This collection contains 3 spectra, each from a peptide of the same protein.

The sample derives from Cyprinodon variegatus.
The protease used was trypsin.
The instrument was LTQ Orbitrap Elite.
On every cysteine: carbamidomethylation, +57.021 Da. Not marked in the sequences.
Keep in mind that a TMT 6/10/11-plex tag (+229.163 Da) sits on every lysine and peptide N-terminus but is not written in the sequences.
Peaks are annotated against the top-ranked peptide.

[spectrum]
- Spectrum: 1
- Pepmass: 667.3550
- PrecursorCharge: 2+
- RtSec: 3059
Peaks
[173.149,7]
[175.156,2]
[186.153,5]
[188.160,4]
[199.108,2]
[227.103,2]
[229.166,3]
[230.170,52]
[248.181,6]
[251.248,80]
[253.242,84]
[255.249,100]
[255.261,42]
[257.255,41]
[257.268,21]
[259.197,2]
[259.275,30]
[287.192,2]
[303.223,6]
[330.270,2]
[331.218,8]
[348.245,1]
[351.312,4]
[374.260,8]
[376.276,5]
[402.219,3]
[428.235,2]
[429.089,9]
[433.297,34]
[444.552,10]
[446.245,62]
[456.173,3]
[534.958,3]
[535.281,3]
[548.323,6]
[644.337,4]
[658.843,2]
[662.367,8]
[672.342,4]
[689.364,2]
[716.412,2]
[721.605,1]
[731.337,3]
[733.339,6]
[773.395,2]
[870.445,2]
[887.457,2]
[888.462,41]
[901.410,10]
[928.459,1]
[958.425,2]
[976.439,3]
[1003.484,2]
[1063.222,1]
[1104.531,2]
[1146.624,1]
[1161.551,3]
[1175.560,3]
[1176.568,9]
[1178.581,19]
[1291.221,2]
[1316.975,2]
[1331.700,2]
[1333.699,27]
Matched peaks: y1 at 376.28; y2 at 433.30; y3 at 548.32; y4 at 662.37; y6 at 888.46; y7 at 1003.48; b1 at 331.22; b2 at 446.25; b4 at 672.34; b6 at 901.41; b7 at 958.43; y5-H2O at 773.40; y6-H2O at 870.45; b2-H2O at 428.24; a1 at 303.22; parent-NH3++ at 658.84; parent at 1333.70; int. DPEN at 456.17; intact tag at 230.17
ID: TDPENDGK
Conf.: confident

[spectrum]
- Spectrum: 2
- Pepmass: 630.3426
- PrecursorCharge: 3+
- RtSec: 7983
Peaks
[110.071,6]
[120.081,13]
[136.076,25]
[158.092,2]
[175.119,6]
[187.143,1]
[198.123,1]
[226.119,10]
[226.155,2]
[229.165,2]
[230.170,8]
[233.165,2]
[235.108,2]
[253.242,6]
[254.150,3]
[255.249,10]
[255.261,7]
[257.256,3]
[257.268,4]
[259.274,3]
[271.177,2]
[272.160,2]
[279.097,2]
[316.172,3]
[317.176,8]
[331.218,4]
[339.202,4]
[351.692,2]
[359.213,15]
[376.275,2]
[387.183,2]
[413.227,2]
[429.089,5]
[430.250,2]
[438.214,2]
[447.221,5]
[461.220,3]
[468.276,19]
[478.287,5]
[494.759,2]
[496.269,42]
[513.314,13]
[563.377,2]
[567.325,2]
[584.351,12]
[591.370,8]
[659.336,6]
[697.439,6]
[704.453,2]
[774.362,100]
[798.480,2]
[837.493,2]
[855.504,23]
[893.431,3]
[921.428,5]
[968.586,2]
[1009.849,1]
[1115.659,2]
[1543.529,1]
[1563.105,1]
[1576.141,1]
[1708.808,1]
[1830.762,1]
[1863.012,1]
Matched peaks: y1 at 175.12; y4 at 513.31; y5 at 584.35; y6 at 697.44; y7 at 798.48; y8 at 855.50; y9 at 968.59; y10 at 1115.66; b1 at 359.21; b2 at 496.27; b3 at 659.34; b4 at 774.36; b5 at 921.43; b5++ at 461.22; y1-NH3 at 158.09; y2-NH3 at 271.18; y5-NH3 at 567.33; y8-H2O at 837.49; a1 at 331.22; a2 at 468.28; a5 at 893.43; int. PQ-CO at 198.12; int. PQ at 226.12; int. LGT-H2O at 254.15; int. LGT at 272.16; int. YD at 279.10; int. PQL at 339.20; imm(H) at 110.07; imm(F) at 120.08; imm(Y) at 136.08; intact tag at 230.17
ID: EHYDFLGTLAPQLR
Conf.: confident

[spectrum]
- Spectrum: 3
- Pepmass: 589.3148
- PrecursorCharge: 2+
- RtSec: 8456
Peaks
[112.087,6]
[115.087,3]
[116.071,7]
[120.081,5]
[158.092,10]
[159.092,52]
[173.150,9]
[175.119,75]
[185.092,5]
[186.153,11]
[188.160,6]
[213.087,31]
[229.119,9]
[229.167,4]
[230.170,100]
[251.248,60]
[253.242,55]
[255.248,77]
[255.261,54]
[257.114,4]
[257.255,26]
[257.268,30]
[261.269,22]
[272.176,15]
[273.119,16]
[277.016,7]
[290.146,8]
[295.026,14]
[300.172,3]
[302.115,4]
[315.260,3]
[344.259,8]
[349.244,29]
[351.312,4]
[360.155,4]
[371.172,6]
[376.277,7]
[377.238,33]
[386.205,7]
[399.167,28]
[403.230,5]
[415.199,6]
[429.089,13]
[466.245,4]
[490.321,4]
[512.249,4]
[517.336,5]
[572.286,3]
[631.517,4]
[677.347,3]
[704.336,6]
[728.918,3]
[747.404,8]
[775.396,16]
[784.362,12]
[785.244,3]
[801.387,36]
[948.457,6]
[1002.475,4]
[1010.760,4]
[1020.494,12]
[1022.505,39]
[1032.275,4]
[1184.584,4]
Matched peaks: y1 at 175.12; y2 at 290.15; y3 at 403.23; y5 at 704.34; y6 at 801.39; b1 at 377.24; b4 at 775.40; y1-NH3 at 158.09; y2-NH3 at 273.12; y3-NH3 at 386.21; y4-NH3 at 572.29; y6-NH3 at 784.36; a1 at 349.24; a4 at 747.40; int. PDW at 399.17; int. DWL at 415.20; int. PDWL at 512.25; imm(R-NH3) at 112.09; imm(F) at 120.08; imm(W) at 159.09; intact tag at 230.17
ID: FPDWLDR
Conf.: fairly confident

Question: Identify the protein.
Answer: STEAP family member 4 (A0A3Q2FQP2).

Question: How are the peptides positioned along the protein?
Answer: EHYDFLGTLAPQLR (88-101), FPDWLDR (283-289), TDPENDGK (460-467).

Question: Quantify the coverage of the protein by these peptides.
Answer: Residues covered: 29; residues in the protein: 472; coverage: 6%.